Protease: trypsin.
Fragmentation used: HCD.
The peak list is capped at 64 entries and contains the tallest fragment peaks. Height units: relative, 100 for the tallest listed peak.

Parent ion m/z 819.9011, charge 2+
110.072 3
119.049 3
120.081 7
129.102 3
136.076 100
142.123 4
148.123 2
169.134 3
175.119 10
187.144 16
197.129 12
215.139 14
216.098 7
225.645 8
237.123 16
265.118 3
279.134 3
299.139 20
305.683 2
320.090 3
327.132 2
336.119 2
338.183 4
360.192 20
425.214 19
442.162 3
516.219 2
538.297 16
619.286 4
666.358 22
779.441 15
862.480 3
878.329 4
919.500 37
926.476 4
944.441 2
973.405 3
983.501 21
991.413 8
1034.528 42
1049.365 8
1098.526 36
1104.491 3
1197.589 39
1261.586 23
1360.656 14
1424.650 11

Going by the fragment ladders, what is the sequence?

The precursor is at m/z 819.9011, its charge is 2+, and its neutral mass is 1637.788 Da.

y ladder (C-terminus first), start = water + proton (19.018):
y1 175.119: +156.101 = R
y2 338.183: +163.064 = Y
y3 425.214: +87.031 = S
y4 538.297: +113.083 = L/I
y5 666.358: +128.061 = Q
y6 779.441: +113.083 = L/I
y7 926.476: +147.035 = M(+15.99)
y8 983.501: +57.025 = G
y9 1098.526: +115.025 = D
y10 1261.586: +163.060 = Y
y11 1424.650: +163.064 = Y
How far from the last y ion to MH+? 214.14 = maybe L/I + T; order not shown

Sequence with mass gaps: [214.14 Da]YYDGM(ox)LQLSYR. Mass does not tell L from I, so L stands for either.

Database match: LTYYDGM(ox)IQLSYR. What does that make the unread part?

214.14 Da is LT, whose residues add up to 214.132.
Peptide mass: 1637.776 Da (calculated).

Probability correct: 0.90
Peak identities: imm. Y at 136.076, y9-CH4SO at 1034.528, y10-CH4SO at 1197.589, y8-CH4SO at 919.500, y9 at 1098.526, y10 at 1261.586, y5 at 666.358, y8 at 983.501, int YY-CO at 299.139, b3-H2O at 360.192, y3 at 425.214, a2 at 187.144, int TY-CO at 237.123, y4 at 538.297, y6 at 779.441, b2 at 215.139, y11-CH4SO at 1360.656, b2-H2O at 197.129, y11 at 1424.650, y1 at 175.119, y2 at 338.183, y7 at 926.476, y7-CH4SO at 862.480, int TY at 265.118, int DGM(ox) at 320.090, int YYD at 442.162, int YY at 327.132, int YDG at 336.119